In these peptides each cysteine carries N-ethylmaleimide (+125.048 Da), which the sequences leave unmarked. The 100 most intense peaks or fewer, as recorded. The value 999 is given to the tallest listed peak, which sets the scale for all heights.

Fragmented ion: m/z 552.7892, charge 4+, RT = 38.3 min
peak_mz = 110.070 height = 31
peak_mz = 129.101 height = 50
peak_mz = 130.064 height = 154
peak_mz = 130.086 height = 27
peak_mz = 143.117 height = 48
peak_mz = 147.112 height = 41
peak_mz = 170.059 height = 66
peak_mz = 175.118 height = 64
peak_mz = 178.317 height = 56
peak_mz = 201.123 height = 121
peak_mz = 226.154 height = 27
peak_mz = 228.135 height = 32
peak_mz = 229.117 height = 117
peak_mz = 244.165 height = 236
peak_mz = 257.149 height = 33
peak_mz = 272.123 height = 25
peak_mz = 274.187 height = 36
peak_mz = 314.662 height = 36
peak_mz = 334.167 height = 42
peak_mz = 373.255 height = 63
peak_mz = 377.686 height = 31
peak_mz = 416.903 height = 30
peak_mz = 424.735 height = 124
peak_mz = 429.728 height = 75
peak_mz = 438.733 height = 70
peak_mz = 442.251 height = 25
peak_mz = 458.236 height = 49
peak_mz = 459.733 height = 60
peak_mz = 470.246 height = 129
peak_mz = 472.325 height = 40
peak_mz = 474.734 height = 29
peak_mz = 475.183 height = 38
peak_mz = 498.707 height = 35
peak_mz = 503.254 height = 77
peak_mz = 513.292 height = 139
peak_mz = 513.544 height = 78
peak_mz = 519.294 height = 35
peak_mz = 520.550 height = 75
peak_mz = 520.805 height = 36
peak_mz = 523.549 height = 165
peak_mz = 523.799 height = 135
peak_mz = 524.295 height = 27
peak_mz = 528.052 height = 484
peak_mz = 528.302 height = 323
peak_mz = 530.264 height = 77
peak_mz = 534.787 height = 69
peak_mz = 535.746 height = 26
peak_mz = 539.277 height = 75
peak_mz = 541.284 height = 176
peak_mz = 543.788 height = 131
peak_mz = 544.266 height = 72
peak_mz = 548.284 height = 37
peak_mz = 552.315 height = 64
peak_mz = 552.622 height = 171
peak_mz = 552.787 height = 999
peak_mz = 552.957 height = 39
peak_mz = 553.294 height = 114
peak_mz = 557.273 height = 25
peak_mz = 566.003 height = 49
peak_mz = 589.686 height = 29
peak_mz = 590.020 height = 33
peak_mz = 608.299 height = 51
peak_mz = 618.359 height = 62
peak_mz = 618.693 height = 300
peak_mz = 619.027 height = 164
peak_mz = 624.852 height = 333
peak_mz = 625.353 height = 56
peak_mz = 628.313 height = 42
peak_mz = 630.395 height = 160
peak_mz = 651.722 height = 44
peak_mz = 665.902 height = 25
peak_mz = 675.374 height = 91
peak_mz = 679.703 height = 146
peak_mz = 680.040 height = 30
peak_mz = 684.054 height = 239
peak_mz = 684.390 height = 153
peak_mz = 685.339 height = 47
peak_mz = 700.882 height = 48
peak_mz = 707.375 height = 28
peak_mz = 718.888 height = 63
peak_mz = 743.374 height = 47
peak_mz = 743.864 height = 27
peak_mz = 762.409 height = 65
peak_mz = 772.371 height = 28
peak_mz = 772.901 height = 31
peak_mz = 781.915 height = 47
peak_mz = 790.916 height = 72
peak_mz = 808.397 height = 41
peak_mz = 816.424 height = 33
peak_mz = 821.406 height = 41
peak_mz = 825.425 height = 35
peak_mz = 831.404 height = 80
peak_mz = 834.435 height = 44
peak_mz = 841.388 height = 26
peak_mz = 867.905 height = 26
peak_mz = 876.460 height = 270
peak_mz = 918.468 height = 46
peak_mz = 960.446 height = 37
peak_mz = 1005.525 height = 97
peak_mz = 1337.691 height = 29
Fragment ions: 110.07 Imm-H; 129.10 y1-H2O+; 130.09 y1-NH3+; 147.11 y1+; 226.15 y2-H2O+; 244.17 y2+; 314.66 b8++; 334.17 b9-H2O++; 377.69 b10-H2O++; 416.90 y12+++; 442.25 a6+; 470.25 b6+; 513.29 a7+; 523.80 y10-H2O++; 541.28 b7+; 548.28 precursor-H2O++++; 552.79 precursor++++; 624.85 y12++; 625.35 y12++ isotope; 628.31 b8+; 675.37 y13++; 685.34 b9+; 718.89 y14++; 762.41 y15++; 772.37 b10+; 781.92 y16-H2O++; 790.92 y16++; 825.43 y17-H2O++; 834.44 y17++; 841.39 b11-H2O+; 867.91 b20-H2O++; 960.45 b12+
Call: GRGAGAASGSSTPSGHSVEVLVPK
Est. probability: 0.90
Mods: none
Molecular formula: C92H154N30O33
Intensity explained: 36%
Bond coverage: 9 of 23
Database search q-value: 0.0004
Measured neutral mass: 2207.128 Da
Order not shown by the fragments: G1-A6, P13-V22

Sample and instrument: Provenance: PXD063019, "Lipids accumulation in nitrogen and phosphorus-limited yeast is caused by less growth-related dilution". Species in the dataset: Yarrowia lipolytica and Rhodotorula toruloides. Sample details: strain: IFO0880; material: cells; method: label-free data-dependent acquisition, Orbitrap Fusion Lumos. The peptides result from digestion with trypsin. The data were collected using HCD fragmentation.